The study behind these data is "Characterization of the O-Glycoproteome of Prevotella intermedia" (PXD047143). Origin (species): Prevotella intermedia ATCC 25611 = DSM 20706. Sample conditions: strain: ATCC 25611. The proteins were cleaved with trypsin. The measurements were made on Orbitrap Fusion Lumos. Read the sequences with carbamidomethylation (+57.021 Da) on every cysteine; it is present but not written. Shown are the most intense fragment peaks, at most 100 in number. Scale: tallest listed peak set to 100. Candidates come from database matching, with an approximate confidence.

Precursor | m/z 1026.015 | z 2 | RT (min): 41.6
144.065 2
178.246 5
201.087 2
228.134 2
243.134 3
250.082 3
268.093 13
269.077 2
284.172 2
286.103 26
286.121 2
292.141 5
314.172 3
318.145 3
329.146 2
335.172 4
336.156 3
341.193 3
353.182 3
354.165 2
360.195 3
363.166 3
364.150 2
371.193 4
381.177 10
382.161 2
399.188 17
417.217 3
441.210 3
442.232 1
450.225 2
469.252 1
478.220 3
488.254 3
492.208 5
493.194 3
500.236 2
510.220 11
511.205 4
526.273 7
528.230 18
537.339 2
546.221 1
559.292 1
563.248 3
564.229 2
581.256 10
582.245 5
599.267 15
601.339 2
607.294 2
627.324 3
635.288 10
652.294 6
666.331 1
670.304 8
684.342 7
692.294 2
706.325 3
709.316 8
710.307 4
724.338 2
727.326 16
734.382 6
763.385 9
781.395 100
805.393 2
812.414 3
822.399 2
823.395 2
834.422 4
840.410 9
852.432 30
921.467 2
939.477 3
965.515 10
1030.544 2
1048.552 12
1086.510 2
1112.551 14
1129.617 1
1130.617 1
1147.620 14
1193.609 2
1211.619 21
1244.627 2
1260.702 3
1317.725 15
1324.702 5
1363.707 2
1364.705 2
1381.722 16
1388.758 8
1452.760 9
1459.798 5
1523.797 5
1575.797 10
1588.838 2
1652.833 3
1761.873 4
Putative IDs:
1) [Acetyl]-ENLEAAGIVM[Oxidation]LAPGTGQGHK, probability 0.45
Fragment matches: 144.065: a1; 201.087: int. EA; 228.134: int. NL; 243.134: int. LE; 268.093: b2-H2O; 269.077: b2-NH3; 284.172: y2; 286.103: b2; 314.172: int. LEA; 329.146: int. EAAG; 341.193: y3; 360.195: int. IVM[Oxidation]; 371.193: a3; 381.177: b3-H2O; 382.161: b3-NH3; 399.188: b3; 417.217: int. GIVM[Oxidation]; 441.210: int. PGTGQ; 469.252: y4; 500.236: a4; 510.220: b4-H2O; 511.205: b4-NH3; 526.273: y5; 528.230: b4; 581.256: b5-H2O; 582.245: b5-NH3; 599.267: b5; 627.324: y6; 652.294: b6-H2O; 666.331: y7-H2O; 670.304: b6; 684.342: y7; 709.316: b7-H2O; 727.326: b7; 763.385: y8-H2O; 781.395: y8; 812.414: a8; 822.399: b8-H2O; 823.395: b8-H2O iso1; 834.422: y9-H2O; 840.410: b8; 852.432: y9; 921.467: b9-H2O; 939.477: b9; 965.515: y10; 1048.552: y11-CH4SO; 1086.510: b10; 1112.551: y11; 1147.620: y12-CH4SO; 1193.609: y12-H2O; 1211.619: y12; 1260.702: y13-CH4SO; 1317.725: y14-CH4SO; 1324.702: y13; 1363.707: y14-H2O; 1364.705: y14-NH3; 1381.722: y14; 1388.758: y15-CH4SO; 1452.760: y15; 1459.798: y16-CH4SO; 1523.797: y16; 1588.838: y17-CH4SO; 1652.833: y17